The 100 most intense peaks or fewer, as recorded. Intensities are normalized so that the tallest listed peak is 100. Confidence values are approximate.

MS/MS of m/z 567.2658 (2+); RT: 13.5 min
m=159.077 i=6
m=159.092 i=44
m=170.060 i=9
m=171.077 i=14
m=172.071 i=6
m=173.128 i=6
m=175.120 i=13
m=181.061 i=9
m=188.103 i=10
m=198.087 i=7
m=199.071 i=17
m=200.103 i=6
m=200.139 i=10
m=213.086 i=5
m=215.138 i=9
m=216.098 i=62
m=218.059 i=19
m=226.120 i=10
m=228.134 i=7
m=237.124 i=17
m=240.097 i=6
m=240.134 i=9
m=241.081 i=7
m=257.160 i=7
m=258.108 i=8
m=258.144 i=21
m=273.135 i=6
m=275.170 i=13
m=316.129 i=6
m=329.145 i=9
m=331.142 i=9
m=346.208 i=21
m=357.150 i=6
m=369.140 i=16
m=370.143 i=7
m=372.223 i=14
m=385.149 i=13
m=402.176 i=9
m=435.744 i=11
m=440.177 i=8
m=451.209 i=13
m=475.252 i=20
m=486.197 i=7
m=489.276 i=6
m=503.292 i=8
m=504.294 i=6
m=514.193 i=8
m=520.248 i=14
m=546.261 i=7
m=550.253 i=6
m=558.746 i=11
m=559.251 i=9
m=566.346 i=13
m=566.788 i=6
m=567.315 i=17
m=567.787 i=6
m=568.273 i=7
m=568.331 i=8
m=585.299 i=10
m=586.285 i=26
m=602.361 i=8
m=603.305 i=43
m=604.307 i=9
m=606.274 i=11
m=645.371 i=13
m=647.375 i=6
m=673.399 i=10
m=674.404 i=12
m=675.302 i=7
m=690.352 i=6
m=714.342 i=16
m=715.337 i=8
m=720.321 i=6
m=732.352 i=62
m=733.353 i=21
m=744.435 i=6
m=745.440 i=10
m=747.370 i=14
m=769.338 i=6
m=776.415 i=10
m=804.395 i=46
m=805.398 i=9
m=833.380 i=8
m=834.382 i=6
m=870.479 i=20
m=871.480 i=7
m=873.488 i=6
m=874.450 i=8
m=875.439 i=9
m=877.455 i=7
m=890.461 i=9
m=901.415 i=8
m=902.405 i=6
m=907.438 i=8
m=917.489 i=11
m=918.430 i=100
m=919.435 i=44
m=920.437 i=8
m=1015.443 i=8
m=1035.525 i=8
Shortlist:
- TNWEQEAQK, probability 99%
Share of listed intensity explained: 51%
Bonds covered: 6 of 8
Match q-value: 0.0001
Protein match: Protein DETOXIFICATION (LOC107762131, A0A1S3X870)
Measured neutral mass: 1132.517 Da
Ion assignments:
mz,ion
275.170,y2
346.208,y3
475.252,y4
603.305,y5
732.352,y6
918.430,y7
216.098,b2
402.176,b3
257.160,y2-H2O
258.144,y2-NH3
585.299,y5-H2O
586.285,y5-NH3
714.342,y6-H2O
901.415,y7-NH3
451.209,y7-NH3++
1015.443,y8-NH3
198.087,b2-H2O
199.071,b2-NH3
385.149,b3-NH3
514.193,b4-NH3
188.103,a2
558.746,precursor-NH3++
200.103,AQ internal
240.097,EQ-H2O internal
258.108,EQ internal
316.129,WE internal
329.145,QEA internal
159.092,imm(W)
559.251,precursor-NH3++ iso1
604.307,y5 iso1
733.353,y6 iso1
919.435,y7 iso1
920.437,y7 iso2
Probably mixed in: EEQAAVQSLR [z=2] - y1 175.120, y4 503.292, y5 602.361, y6 673.399, y7 744.435

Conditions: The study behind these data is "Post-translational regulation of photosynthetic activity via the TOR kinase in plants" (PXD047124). The biological source of the sample is Nicotiana benthamiana. The sample: material: leaf; treatment: biotin labelling; extract: streptavidin enrichment of biotinylated proteins. Digestion: trypsin. Fragmentation was carried out by HCD, with Q Exactive as the instrument.